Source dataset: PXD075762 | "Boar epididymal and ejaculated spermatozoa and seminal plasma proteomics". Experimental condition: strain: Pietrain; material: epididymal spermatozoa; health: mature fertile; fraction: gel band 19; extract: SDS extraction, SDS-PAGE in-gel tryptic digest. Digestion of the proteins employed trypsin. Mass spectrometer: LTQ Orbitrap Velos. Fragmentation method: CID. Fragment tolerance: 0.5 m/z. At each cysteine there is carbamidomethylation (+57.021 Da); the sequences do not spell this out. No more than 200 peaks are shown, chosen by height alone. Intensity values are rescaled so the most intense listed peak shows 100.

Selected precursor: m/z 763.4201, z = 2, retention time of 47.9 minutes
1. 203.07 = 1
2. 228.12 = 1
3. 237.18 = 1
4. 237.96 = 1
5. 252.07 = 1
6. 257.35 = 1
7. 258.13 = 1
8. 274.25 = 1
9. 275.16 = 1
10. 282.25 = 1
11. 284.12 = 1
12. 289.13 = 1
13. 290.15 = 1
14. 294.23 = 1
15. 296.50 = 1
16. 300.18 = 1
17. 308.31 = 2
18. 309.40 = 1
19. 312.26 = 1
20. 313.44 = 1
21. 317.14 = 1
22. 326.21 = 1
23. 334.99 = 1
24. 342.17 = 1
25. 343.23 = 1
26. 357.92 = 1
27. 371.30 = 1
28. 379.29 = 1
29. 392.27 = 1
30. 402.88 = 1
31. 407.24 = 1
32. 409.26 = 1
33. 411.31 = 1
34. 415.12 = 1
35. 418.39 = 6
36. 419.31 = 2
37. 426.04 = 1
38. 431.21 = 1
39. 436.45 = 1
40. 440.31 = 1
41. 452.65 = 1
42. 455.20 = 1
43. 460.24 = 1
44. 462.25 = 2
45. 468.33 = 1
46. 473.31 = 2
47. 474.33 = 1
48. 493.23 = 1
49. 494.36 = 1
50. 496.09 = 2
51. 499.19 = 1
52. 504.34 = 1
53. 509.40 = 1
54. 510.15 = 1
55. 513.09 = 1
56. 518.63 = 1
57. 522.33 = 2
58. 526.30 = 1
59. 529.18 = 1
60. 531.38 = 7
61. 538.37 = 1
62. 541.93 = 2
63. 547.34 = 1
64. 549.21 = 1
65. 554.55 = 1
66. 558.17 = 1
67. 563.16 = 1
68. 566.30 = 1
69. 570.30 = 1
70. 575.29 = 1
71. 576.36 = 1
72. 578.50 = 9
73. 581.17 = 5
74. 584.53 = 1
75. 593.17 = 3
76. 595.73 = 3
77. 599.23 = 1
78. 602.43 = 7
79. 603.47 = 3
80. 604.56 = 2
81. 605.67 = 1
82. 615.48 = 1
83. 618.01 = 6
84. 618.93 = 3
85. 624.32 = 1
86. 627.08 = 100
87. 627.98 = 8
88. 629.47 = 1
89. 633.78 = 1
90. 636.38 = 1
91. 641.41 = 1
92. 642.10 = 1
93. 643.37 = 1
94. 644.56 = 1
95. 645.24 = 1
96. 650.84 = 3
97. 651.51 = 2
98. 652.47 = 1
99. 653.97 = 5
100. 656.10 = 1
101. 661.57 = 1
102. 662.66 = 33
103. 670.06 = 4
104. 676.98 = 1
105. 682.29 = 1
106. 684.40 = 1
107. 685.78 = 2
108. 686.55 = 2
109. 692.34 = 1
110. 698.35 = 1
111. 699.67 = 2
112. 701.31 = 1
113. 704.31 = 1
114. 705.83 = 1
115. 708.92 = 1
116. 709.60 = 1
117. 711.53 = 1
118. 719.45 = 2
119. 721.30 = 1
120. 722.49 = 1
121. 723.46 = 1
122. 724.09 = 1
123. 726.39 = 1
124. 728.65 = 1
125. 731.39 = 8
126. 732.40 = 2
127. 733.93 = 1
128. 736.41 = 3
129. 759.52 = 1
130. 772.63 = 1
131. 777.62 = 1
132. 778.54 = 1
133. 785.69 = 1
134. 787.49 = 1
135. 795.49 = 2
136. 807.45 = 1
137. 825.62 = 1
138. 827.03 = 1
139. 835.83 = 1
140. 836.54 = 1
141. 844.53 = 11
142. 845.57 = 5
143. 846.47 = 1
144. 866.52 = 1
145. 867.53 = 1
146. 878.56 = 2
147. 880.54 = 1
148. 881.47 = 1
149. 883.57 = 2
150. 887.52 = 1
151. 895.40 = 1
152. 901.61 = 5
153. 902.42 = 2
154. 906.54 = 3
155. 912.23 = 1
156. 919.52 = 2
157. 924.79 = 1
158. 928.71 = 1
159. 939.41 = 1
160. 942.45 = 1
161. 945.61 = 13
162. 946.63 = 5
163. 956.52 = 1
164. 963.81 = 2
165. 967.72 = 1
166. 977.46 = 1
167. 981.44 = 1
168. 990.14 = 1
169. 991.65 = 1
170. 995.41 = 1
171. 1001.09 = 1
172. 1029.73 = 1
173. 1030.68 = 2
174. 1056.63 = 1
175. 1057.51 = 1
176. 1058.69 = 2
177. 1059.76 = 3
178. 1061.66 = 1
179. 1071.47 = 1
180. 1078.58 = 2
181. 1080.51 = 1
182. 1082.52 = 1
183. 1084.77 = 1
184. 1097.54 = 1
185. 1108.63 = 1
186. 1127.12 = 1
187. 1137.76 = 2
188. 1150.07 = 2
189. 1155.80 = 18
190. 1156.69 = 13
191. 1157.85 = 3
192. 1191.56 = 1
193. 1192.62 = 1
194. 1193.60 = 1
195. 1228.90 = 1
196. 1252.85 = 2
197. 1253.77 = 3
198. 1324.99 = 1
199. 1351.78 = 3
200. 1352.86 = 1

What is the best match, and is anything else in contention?
SDAPPLTLEAIKDR (confidence 90%)

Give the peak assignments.
418.39 = y3 +KDR, 531.38 = y4 +I, 602.43 = y5 +A, 731.39 = y6 +E, 844.53 = y7 +L, 945.61 = y8 +T, 473.31 = y8++, 1058.69 = y9 +L, 1155.80 = y10 +P, 578.50 = y10++, 1252.85 = y11 +P, 627.08 = y11++, 662.66 = y12++ +A, 1351.78 = b13, 1137.76 = y10-H2O, 906.54 = b9-H2O, 419.31 = y3 13C, 603.47 = y5 13C, 732.40 = y6 13C, 845.57 = y7 13C, 946.63 = y8 13C, 1156.69 = y10 13C, 1352.86 = b13 13C

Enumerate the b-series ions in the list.
b13.

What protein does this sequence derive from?
Acyl carrier protein (A0A8D1WW27), residues 117 to 130; it is shared, with other genes numbering 3.

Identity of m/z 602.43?
The ion y5 accounts for m/z 602.43: the last 5 residues (AIKDR), charge 1+.

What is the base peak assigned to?
For m/z 627.08, the assignment is y11++: the last 11 residues (PPLTLEAIKDR), charge 2+.